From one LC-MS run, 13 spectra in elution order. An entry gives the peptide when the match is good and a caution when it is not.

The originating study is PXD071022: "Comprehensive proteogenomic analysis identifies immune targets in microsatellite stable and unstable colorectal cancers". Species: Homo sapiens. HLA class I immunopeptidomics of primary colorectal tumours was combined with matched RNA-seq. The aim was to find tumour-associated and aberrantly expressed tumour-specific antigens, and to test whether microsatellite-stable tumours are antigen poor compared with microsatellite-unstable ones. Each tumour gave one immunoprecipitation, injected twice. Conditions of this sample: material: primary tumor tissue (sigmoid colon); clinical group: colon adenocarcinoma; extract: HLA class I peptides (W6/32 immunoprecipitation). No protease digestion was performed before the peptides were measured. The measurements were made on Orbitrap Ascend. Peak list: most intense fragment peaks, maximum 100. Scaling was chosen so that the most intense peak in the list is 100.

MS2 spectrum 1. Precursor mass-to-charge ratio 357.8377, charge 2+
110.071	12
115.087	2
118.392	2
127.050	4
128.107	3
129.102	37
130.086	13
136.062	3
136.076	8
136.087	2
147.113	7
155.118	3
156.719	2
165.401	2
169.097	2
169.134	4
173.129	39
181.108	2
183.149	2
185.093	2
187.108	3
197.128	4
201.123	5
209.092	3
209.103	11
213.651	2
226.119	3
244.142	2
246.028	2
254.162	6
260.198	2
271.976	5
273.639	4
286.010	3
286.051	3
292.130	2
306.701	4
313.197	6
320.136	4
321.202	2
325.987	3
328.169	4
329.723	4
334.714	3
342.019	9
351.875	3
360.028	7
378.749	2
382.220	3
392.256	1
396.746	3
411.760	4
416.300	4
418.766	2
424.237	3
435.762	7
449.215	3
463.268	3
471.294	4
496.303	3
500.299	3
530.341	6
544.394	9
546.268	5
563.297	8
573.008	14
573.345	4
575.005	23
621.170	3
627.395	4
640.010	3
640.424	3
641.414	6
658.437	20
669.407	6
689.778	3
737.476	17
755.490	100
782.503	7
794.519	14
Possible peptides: none found

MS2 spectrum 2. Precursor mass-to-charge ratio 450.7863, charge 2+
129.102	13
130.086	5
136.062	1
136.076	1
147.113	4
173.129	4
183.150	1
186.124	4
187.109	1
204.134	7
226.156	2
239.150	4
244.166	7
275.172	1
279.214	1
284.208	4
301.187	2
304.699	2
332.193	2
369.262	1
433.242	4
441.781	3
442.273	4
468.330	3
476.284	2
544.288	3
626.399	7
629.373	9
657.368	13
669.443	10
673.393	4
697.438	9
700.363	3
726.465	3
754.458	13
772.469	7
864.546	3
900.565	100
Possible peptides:
  RVLVTGAGK 99%
Modifications: none | Monoisotopic mass: 899.5553 Da | Order not fixed by the main ion series: R1-L3
Annotated peaks: 129.102 is y1-H2O, 130.086 is y1-NH3, 147.113 is y1, 186.124 is y2-H2O, 187.109 is y2-NH3, 204.134 is y2, 226.156 is b4-NH3^2, 239.150 is b2-NH3, 275.172 is y3, 304.699 is b6-H2O^2, 332.193 is y4, 369.262 is b3, 433.242 is y5, 441.781 is p-H2O^2, 442.273 is p-NH3^2, 468.330 is b4, 626.399 is b6, 669.443 is a7, 697.438 is b7, 726.465 is a8, 754.458 is b8, 900.565 is p

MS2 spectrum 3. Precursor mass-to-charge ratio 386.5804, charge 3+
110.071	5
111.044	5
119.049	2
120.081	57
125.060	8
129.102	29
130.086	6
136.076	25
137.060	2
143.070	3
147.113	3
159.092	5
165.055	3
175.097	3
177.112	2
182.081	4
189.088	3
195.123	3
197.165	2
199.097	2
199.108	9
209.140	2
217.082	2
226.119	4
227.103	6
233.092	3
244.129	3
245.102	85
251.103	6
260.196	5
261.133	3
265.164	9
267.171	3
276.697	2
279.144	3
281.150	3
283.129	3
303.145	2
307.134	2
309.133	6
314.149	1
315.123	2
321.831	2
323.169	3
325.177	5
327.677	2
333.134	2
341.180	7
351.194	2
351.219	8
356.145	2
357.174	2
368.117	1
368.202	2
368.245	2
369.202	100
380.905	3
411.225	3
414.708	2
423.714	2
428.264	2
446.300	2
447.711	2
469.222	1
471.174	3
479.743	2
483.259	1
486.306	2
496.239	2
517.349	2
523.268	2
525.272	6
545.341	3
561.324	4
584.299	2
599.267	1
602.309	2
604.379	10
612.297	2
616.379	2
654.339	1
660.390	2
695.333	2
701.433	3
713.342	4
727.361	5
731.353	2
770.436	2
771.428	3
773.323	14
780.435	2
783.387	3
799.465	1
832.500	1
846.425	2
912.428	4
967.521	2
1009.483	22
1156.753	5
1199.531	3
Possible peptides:
  KIKQVDSVLK 90%
Modifications: none | Monoisotopic mass: 1156.7180 Da | Order not fixed by the main ion series: K1-Q4
Annotated peaks: 129.102 is y1-H2O, 130.086 is y1-NH3, 147.113 is y1, 260.196 is y2, 380.905 is p-NH3^3, 446.300 is y4, 561.324 is y5, 660.390 is y6, 770.436 is y7-H2O, 771.428 is y7-NH3, 799.465 is b7
Likely interfering peptide: FPEEDKKTY/3 at m/z 386.19, with 182.081 is y1, 283.129 is y2, 411.225 is y3, 783.387 is y6, 912.428 is y7, 1009.483 is y8

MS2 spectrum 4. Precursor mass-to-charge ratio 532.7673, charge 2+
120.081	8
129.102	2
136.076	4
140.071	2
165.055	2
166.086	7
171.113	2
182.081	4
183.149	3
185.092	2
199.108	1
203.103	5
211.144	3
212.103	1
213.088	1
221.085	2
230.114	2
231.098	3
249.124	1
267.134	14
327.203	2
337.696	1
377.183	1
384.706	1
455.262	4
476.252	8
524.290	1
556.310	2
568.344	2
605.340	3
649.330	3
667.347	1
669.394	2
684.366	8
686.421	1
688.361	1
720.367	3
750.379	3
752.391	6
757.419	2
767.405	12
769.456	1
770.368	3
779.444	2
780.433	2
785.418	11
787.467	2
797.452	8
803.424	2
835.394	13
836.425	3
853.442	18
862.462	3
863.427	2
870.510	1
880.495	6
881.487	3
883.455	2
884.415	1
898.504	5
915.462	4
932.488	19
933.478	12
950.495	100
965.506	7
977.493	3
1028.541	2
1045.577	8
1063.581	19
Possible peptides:
  SPQEKEALY 65%
Annotated peaks: 136.076 is immonium Y, 182.081 is y1, 185.092 is b2, 752.391 is y6, 770.368 is b7, 883.455 is b8, 977.493 is y8
Likely interfering peptide: TEDDGRPIY/2 at m/z 533.25, with 231.098 is b2, 605.340 is y5, 720.367 is y6, 835.394 is y7, 884.415 is b8

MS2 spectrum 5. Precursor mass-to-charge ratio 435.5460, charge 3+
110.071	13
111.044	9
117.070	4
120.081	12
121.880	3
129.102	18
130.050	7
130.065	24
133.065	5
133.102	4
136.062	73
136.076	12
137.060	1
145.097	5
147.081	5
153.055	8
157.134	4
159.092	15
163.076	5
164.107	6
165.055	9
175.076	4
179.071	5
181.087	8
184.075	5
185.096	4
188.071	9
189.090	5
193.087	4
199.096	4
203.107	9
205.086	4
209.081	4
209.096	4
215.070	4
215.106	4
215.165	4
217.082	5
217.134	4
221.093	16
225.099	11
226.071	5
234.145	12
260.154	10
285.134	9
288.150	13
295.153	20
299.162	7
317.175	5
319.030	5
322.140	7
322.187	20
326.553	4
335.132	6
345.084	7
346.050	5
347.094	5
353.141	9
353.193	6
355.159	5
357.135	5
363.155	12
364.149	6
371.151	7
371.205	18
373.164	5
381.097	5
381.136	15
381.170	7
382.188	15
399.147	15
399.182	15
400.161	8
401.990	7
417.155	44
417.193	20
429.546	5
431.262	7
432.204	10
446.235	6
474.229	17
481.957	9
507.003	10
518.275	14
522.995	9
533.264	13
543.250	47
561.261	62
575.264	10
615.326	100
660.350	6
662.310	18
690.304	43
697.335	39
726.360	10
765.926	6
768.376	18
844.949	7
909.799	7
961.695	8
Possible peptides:
  RMWSEPFHSK 98%
Modifications: none | Monoisotopic mass: 1303.6132 Da | Order not fixed by the main ion series: R1-M2, S9-K10
Annotated peaks: 110.071 is immonium H, 120.081 is immonium F, 129.102 is y1-H2O, 159.092 is immonium W, 234.145 is y2, 260.154 is a2, 288.150 is b2, 299.162 is y5-H2O^2, 353.193 is y3-H2O, 371.205 is y3, 382.188 is PFH internal, 429.546 is p-H2O^3, 446.235 is a3, 474.229 is b3, 518.275 is y4, 533.264 is a4, 543.250 is b4-H2O, 561.261 is b4, 615.326 is y5, 662.310 is a5, 690.304 is b5, 726.360 is y6-H2O

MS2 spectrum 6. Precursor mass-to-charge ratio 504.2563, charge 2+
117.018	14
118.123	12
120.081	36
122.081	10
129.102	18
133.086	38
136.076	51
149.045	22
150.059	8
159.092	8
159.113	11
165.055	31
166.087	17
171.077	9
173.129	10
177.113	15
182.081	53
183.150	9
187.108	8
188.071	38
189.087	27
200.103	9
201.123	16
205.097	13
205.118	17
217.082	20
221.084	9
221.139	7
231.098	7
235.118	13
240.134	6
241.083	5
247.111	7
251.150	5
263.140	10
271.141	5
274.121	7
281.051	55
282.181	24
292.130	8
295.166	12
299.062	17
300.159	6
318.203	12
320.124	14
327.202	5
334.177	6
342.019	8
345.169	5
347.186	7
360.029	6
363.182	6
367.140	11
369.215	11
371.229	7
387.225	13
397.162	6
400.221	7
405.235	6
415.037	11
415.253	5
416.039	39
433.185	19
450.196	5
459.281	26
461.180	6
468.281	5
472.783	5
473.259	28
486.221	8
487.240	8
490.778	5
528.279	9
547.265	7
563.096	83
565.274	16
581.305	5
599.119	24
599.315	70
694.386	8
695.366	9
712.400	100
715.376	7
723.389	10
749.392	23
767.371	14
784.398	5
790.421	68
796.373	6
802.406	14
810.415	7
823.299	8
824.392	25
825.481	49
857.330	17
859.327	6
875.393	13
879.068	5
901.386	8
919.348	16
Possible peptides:
  PHQVHNLY 20%
  DEGAIILNY 10%
Annotated peaks (top candidate): 136.076 is immonium Y, 182.081 is y1, 235.118 is b2, 295.166 is y2, 300.159 is b5^2, 345.169 is b3-H2O, 363.182 is b3, 581.305 is b5-H2O, 599.315 is b5

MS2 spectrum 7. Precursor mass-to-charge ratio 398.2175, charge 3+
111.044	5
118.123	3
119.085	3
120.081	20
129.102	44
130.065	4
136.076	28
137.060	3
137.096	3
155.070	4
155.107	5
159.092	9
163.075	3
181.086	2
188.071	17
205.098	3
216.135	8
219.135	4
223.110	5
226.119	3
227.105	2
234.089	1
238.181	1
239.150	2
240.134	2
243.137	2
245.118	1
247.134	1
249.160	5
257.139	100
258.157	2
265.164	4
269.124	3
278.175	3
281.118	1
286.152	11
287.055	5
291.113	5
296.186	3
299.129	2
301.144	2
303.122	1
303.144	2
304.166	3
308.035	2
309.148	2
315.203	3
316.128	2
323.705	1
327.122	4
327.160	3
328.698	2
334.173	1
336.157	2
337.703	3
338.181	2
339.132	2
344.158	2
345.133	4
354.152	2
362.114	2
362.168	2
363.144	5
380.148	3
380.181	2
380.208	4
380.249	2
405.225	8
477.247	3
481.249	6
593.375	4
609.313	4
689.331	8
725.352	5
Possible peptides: unassigned

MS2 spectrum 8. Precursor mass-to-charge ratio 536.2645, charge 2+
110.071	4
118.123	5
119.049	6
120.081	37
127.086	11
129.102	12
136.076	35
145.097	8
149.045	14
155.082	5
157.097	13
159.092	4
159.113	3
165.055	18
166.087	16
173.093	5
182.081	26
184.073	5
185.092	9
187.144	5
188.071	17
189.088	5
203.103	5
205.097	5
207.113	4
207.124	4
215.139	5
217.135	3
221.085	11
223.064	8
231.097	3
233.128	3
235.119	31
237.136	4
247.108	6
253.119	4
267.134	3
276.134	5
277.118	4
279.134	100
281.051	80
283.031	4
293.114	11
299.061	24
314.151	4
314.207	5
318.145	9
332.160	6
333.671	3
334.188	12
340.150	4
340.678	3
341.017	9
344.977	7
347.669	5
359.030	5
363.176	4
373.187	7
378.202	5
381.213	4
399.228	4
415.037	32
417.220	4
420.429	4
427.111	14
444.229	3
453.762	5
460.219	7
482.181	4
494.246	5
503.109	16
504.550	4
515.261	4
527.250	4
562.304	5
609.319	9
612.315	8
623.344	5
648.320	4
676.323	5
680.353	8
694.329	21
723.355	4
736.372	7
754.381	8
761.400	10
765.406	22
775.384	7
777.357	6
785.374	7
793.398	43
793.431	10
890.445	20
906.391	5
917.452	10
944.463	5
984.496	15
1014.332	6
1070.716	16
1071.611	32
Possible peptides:
  SPFQPHVPY 90%
Modifications: none | Monoisotopic mass: 1070.5185 Da | Order not fixed by the main ion series: none
Annotated peaks: 110.071 is immonium H, 120.081 is immonium F, 136.076 is immonium Y, 157.097 is a2, 182.081 is y1, 185.092 is b2, 279.134 is y2, 314.151 is b3-H2O, 332.160 is b3, 334.188 is PHV internal, 347.669 is b6^2, 363.176 is QPH internal, 373.187 is PFQ internal, 378.202 is y3, 444.229 is y7^2, 460.219 is b4, 515.261 is y4, 612.315 is y5, 676.323 is b6-H2O, 694.329 is b6, 765.406 is a7, 775.384 is b7-H2O, 793.398 is b7, 890.445 is b8, 984.496 is y8

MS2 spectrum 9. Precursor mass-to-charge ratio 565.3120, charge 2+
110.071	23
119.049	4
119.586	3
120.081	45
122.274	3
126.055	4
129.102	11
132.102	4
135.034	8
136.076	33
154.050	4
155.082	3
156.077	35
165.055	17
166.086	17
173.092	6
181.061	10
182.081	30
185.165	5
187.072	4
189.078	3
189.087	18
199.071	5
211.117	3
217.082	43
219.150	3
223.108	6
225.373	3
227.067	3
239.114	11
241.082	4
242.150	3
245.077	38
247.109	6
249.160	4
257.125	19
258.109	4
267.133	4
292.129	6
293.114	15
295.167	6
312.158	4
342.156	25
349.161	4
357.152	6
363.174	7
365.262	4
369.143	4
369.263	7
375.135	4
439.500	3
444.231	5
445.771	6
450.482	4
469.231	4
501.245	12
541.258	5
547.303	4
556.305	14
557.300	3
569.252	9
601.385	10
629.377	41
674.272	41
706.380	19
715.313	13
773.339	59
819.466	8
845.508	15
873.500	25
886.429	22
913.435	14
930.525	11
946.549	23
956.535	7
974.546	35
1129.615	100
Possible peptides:
  RVLPYPFTH 60%
Annotated peaks: 110.071 is immonium H, 120.081 is immonium F, 136.076 is immonium Y, 156.077 is y1, 239.114 is y2-H2O, 257.125 is y2, 369.263 is b3, 501.245 is y4, 556.305 is p-H2O^2, 601.385 is a5, 629.377 is b5, 845.508 is a7, 873.500 is b7, 946.549 is a8, 956.535 is b8-H2O, 974.546 is b8, 1129.615 is p

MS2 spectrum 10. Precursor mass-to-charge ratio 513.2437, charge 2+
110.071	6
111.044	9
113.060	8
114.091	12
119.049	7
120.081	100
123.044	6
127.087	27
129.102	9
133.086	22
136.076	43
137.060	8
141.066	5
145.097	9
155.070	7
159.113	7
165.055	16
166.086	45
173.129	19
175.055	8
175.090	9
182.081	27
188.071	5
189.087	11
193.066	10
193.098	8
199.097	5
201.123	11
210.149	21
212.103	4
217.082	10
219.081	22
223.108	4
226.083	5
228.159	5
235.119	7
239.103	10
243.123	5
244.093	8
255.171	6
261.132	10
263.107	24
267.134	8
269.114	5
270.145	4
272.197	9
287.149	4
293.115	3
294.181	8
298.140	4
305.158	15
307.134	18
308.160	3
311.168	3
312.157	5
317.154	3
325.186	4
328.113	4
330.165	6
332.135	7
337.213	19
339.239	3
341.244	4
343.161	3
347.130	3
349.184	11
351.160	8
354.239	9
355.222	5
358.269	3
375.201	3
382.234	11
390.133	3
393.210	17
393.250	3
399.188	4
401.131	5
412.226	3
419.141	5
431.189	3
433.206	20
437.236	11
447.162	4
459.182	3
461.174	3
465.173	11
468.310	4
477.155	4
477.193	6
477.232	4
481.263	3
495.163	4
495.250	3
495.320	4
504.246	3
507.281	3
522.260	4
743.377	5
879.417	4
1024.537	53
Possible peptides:
  NEVDSTLTF 40%
Annotated peaks: 120.081 is immonium F, 166.086 is y1, 226.083 is b2-H2O, 244.093 is b2, 267.134 is y2, 343.161 is b3, 481.263 is y4

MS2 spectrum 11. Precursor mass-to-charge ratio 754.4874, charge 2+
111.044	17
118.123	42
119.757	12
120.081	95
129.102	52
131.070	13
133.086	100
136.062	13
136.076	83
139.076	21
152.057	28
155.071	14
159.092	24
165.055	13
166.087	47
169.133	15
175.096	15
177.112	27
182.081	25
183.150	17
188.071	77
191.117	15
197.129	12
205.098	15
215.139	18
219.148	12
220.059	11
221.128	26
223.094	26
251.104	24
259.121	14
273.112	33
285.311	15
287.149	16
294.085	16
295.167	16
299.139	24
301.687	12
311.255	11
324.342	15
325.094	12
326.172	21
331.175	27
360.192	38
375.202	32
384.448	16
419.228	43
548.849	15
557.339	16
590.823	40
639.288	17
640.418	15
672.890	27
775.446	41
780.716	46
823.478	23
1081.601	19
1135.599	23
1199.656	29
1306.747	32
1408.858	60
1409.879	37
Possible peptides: no peptide assigned

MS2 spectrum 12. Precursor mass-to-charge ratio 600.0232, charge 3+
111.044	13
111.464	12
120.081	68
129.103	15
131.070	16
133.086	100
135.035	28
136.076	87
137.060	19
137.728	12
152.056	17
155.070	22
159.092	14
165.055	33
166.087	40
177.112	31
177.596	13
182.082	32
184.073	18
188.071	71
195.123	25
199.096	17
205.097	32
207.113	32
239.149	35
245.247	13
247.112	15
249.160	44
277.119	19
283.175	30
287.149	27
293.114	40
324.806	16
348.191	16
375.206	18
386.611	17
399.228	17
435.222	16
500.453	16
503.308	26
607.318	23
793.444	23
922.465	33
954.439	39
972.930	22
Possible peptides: no peptide assigned

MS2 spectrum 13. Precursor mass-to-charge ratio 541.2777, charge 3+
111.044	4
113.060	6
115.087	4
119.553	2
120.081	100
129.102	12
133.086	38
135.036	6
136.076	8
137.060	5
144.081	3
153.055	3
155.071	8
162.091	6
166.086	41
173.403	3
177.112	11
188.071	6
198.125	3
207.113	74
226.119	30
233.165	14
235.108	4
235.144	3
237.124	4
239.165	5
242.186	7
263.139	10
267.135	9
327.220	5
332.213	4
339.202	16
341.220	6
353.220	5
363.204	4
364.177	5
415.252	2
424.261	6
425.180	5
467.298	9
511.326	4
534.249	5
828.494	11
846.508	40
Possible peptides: no peptide assigned